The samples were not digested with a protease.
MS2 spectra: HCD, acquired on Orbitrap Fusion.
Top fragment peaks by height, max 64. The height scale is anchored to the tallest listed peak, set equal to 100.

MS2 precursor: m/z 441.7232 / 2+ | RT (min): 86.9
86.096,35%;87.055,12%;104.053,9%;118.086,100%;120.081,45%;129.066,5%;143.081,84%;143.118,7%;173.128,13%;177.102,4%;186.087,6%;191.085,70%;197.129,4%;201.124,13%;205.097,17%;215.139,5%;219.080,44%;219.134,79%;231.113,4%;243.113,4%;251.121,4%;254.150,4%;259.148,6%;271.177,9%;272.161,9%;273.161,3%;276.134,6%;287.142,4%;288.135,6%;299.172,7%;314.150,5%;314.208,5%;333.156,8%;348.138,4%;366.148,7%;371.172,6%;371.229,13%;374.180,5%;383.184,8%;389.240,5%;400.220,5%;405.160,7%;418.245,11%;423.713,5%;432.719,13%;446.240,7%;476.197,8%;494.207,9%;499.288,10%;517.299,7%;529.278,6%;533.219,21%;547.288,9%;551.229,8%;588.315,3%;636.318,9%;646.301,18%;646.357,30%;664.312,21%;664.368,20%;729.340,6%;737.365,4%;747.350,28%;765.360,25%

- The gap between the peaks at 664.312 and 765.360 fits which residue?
  The residue mass of threonine (T) is 101.048, which matches the gap of 101.048.

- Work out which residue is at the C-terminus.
  The residue is valine (V).

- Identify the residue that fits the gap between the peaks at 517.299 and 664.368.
  The spacing of 147.069 matches phenylalanine (F), whose residue mass is 147.068.

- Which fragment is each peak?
  118.09 y1 | 219.13 y2 | 389.24 y4 | 517.30 y6 | 664.37 y7 | 219.08 b2 | 366.15 b3 | 494.21 b5 | 551.23 b6 | 664.31 b7 | 765.36 b8 | 201.12 y2-H2O | 314.21 y3-H2O | 371.23 y4-H2O | 499.29 y6-H2O | 646.36 y7-H2O | 348.14 b3-H2O | 405.16 b4-H2O | 476.20 b5-H2O | 533.22 b6-H2O | 646.30 b7-H2O | 747.35 b8-H2O | 191.09 a2 | 636.32 a7 | 737.37 a8 | 432.72 parent-H2O^2 | 129.07 GA internal | 177.10 FG-CO internal | 186.09 GAG internal | 197.13 LT-H2O internal | 205.10 FG internal | 215.14 LT internal | 254.15 GLT-H2O internal | 272.16 GLT internal | 276.13 FGA internal | 299.17 GAGL internal | 333.16 FGAG internal | 86.10 imm(L/I) | 104.05 imm(M) | 120.08 imm(F)

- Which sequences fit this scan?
  1. SMFGAGLTV (confidence 99%)

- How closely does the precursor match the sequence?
  By calculation the m/z is 441.7231, which means an error of +0.2 ppm.

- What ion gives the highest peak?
  m/z 118.086: y1, the last residue (V), charge 1+.